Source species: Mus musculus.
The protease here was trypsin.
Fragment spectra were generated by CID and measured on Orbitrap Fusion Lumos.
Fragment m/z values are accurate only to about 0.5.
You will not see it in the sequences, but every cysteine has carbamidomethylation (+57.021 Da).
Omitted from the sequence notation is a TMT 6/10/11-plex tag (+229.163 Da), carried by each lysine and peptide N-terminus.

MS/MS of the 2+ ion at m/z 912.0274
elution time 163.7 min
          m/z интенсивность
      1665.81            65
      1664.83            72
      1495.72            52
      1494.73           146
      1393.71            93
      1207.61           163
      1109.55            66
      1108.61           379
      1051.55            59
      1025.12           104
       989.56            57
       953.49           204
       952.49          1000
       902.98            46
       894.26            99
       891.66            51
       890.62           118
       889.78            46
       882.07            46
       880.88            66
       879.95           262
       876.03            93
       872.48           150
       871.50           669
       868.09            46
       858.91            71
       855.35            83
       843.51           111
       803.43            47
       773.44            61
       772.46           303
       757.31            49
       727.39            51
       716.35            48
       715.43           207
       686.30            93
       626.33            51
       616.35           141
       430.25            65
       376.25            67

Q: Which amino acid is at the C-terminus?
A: Lysine [K].

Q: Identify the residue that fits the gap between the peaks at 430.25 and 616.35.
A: The distance between the peaks is 186.10, which fits the residue mass of tryptophan (W), 186.08.

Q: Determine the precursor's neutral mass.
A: Applying (m/z − 1.00728) × 2 yields 1822.040 Da.

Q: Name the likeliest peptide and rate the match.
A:
1. VTWVGVPGATSYK 99%

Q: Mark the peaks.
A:
| m/z | ion |
|---|---|
| 952.49 | y_7 |
| 871.50 | b_6 |
| 1108.61 | y_9 |
| 772.46 | b_5 |
| 715.43 | b_4 |
| 953.49 | y_7 iso1 |
| 1207.61 | y_10 |
| 872.48 | b_6 iso1 |
| 1494.73 | y_12 |
| 616.35 | b_3 |
| 843.51 | a_6 |
| 1393.71 | y_11 |
| 855.35 | y_6 |
| 376.25 | y_1 |
| 1109.55 | y_9 iso1 |
| 430.25 | b_2 |
| 773.44 | b_5 iso1 |
| 1051.55 | y_8 |
| 1495.72 | y_12 iso1 |
| 727.39 | y_4 |
| 626.33 | y_3 |
| 716.35 | b_4 iso1 |
| 902.98 | precursor-H2O++ |

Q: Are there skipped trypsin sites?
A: No.

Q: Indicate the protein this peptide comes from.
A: Collagen alpha-1(VII) chain (Col7a1, Q63870), residues 795 to 807.

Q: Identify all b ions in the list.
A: b2, b3, b4, b5 and b6.

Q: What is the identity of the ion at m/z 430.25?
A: m/z 430.25: b_2, the first 2 residues (VT), charge 1+.